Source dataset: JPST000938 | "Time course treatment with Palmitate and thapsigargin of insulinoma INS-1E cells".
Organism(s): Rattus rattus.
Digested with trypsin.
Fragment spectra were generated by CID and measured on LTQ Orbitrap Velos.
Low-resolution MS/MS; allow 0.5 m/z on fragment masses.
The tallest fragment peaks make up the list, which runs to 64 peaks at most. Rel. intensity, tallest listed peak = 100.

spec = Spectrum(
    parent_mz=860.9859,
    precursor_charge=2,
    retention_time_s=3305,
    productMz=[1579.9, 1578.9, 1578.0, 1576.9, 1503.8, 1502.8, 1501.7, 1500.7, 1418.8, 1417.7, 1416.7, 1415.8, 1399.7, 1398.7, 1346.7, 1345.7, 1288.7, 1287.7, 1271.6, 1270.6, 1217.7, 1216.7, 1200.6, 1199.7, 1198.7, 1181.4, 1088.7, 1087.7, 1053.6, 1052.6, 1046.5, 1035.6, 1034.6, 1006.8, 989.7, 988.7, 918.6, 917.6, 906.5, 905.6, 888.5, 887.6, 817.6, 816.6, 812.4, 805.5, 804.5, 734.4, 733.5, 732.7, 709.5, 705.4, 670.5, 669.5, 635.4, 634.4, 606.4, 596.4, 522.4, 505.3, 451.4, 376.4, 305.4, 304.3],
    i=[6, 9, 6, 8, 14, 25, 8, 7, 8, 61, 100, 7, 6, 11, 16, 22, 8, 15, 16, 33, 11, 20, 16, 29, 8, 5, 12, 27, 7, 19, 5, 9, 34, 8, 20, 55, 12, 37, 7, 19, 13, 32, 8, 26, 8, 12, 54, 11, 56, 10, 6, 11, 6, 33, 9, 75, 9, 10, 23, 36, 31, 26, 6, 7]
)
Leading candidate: [iTRAQ8plex]-AEEVATFFAK[iTRAQ8plex], probability 0.99
Modifications: an iTRAQ 8-plex tag on the N-terminus and an iTRAQ 8-plex tag on K10 | Chemical formula: C66[13C]14H125N17[15N]2O22 | Monoisotopic mass: 1719.9657 Da | Error: -4.9 ppm | Explained intensity: 71% | Bond coverage: 9 of 9 | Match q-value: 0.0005
Ion assignments: 376.4 [b1], 451.4 [y1], 505.3 [b2], 522.4 [y2], 606.4 [a3], 634.4 [b3], 635.4 [b3 isotope], 669.5 [y3], 670.5 [y3 isotope], 705.4 [a4], 733.5 [b4], 734.4 [b4 isotope], 804.5 [b5], 805.5 [b5 isotope], 816.6 [y4], 817.6 [y4 isotope], 887.6 [b6-H2O], 888.5 [b6-H2O isotope], 905.6 [b6], 906.5 [b6 isotope], 917.6 [y5], 918.6 [y5 isotope], 988.7 [y6], 989.7 [y6 isotope], 1034.6 [b7-H2O], 1035.6 [b7-H2O isotope], 1052.6 [b7], 1053.6 [b7 isotope], 1087.7 [y7], 1088.7 [y7 isotope], 1198.7 [y8-H2O], 1199.7 [b8], 1200.6 [b8 isotope], 1216.7 [y8], 1217.7 [y8 isotope], 1270.6 [b9], 1271.6 [b9 isotope], 1345.7 [y9], 1346.7 [y9 isotope]